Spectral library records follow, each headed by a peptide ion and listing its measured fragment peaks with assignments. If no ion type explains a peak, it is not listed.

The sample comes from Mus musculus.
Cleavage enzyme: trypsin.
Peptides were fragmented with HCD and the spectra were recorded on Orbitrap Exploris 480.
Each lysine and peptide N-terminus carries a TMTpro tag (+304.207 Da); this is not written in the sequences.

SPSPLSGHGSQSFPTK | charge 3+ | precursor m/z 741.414
-----
120.082   14 (immonium F)
305.216   48 (tag ion)
392.249   27 (b1)
451.323   56 (y1)
552.372   25 (y2)
558.326   10 (b3-18)
562.807   18 (b9(2+))
576.335   20 (b3)
597.319   10 (b10-18(2+))
606.326   18 (b10(2+))
649.425   100 (y3)
670.359   42 (b11(2+))
704.866   20 (b12-18(2+))
735.738   10 (parent-17(3+))
786.476   14 (b5)
796.495   17 (y4)
873.504   15 (b6)
883.529   16 (y5)
930.530   41 (b7)
1321.699   20 (b11-18)
-----
Confidence: 99%

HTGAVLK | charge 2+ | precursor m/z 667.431
-----
305.217   52 (tag ion)
414.282   31 (a1)
442.276   100 (b1)
451.323   89 (y1)
543.325   37 (b2)
564.407   64 (y2)
600.346   19 (b3)
643.390   25 (a4)
663.477   39 (y3)
671.385   75 (b4)
734.515   42 (y4)
770.454   85 (b5)
791.537   43 (y5)
883.540   46 (b6)
892.585   79 (y6)
-----
Confidence: 99%